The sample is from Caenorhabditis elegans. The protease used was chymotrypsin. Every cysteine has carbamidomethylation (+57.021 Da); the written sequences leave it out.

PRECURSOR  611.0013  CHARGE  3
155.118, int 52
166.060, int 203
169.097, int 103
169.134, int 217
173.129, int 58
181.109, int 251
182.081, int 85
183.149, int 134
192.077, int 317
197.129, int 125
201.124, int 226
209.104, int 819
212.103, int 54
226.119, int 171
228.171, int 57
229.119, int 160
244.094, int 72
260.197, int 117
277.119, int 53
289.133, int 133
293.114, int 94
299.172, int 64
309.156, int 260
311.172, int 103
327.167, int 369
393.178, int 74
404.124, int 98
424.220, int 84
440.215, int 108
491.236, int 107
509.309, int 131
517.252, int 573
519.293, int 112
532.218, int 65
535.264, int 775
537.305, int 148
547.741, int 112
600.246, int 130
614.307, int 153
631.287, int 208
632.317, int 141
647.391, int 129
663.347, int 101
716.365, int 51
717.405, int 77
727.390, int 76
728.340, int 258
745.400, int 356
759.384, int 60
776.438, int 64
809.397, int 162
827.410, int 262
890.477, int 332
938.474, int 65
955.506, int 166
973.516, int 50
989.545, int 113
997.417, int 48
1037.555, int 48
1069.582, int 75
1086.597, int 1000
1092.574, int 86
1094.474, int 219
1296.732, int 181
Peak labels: y2 = 260.197; y5 = 647.391; y6 = 776.438; y7 = 890.477; y8 = 989.545; y9 = 1086.597; y11 = 1296.732; b2 = 209.104; b6 = 535.264; b7 = 632.317; b8 = 745.400; y9-NH3 = 1069.582; b6-H2O = 517.252; b7-H2O = 614.307; b8-H2O = 727.390; b11-H2O = 1037.555; a2 = 181.109; a8 = 717.405; internal PA = 169.097; internal PV-CO = 169.134; internal PV = 197.129; internal PAG = 226.119; internal KV = 228.171; internal NE = 244.094; internal CK = 289.133; internal PVN = 311.172; internal PAGT = 327.167; internal NEC = 404.124; internal PAGTP = 424.220; internal PVNE = 440.215; internal NECK = 532.218; internal PAGTPI = 537.305; internal PVNEC = 600.246; internal PVNECK = 728.340
Interpretation: AHPAGTPIPVNECKVKL
Confidence: confident
Not ruled out: n/a
PTMs: only the fixed ones
Molecular formula: C81H135N23O23S
Share of listed intensity explained: 67%
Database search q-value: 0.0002
Termini: one end was not made by the enzyme
Residues the ladder does not order: A1-H2, P3-T6, C13-V15, K16-L17